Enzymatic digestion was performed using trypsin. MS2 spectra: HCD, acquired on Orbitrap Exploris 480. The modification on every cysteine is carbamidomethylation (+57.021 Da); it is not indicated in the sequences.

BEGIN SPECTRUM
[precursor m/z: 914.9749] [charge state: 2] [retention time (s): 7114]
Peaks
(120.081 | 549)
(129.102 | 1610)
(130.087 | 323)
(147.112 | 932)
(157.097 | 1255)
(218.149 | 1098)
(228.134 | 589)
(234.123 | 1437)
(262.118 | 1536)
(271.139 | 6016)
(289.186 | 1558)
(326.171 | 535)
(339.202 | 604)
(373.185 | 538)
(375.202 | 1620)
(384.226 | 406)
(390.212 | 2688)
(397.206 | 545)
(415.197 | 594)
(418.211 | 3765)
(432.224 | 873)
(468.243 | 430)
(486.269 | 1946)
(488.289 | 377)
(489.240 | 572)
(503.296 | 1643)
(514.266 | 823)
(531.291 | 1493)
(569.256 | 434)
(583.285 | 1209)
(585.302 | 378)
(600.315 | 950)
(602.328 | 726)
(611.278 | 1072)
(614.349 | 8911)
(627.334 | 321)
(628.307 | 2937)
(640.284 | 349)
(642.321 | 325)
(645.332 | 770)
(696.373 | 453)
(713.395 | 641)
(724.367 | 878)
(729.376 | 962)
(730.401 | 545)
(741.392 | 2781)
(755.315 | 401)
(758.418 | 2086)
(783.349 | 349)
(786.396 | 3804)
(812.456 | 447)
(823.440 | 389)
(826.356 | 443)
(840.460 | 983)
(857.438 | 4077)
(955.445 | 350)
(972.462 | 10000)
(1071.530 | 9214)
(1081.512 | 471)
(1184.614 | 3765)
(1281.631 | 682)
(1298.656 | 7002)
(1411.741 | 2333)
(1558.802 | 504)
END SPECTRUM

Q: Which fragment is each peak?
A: y10 972.462 | y11 1071.530 | y6 614.349 | y13 1298.656 | b3 271.139 | y9 857.438 | y8 786.396 | b4 418.211 | y12 1184.614 | b6-NH3 628.307 | b7-NH3 741.392 | a4 390.212 | b7 758.418 | a5 503.296 | internal-NFL 375.202 | a2 129.102 | y3 289.186 | internal-NF 262.118 | b5 531.291 | internal-NF-CO 234.123 | b2 157.097 | y2 218.149 | b8-NH3 840.460 | y7 729.376 | y1 147.112 | b5-NH3 514.266 | b6 645.332 | y13-NH3 1281.631 | internal-LN 228.134 | imm. F 120.081 | internal-PVEA 397.206 | internal-PVE 326.171 | y15 1558.802 | internal-PVEAA 468.243 | internal-FLNL 488.289 | y1-NH3 130.087

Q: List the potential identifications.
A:
1. GVNFLNLVDAGDPVEAAK, 99%

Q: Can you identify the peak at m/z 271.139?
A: What appears at m/z 271.139 is b3, namely the first 3 residues (GVN), charge 1+.

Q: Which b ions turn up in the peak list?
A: b2, b3, b4, b5, b6 and b7.

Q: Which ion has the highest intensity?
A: The peak at m/z 972.462 is the ion y10, which here means the last 10 residues (DAGDPVEAAK), charge 1+.